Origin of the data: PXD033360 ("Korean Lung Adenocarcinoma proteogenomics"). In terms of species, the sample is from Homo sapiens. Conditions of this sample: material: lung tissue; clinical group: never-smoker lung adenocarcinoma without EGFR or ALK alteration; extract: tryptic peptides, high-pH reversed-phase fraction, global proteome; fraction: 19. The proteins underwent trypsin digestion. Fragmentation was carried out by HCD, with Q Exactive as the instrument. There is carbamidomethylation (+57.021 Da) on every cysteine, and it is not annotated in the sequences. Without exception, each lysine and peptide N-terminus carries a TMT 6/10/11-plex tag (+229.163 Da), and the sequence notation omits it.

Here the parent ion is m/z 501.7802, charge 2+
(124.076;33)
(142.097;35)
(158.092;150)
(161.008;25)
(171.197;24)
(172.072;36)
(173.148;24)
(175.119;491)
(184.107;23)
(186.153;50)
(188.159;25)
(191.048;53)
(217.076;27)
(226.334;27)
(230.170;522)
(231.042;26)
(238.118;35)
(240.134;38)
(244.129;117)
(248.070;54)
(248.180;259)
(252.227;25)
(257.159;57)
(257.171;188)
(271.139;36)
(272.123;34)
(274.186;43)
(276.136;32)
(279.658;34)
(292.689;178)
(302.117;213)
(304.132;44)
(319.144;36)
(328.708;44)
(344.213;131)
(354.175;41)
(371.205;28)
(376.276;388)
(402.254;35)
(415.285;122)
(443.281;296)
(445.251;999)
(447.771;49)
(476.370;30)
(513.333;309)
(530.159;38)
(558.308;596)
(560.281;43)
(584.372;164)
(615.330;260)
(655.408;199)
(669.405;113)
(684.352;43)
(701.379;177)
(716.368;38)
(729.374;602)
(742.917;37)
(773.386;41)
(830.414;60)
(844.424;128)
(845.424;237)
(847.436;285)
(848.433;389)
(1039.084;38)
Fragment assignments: y1-17 = 158.092; internal GN = 172.072; y1 = 175.119; whole tag = 230.170; y2-17 = 257.159; internal GNV = 271.139; internal GVD = 272.123; y2 = 274.186; b2 = 344.213; y3-17 = 371.205; a3 = 415.285; b3 = 443.281; y4 = 445.251; b4 = 558.308; y5 = 560.281; b5 = 615.330; a6 = 701.379; y7 = 716.368; b6 = 729.374
Sequence: GGVDGNVR (confidence 99%)
Modifications: only the fixed ones; Calculated mass: 1001.5457 Da; Mass error: +0.1 ppm; Share of listed intensity explained: 52%; Backbone bonds with an ion: 7 of 7; Termini: one end was not made by the enzyme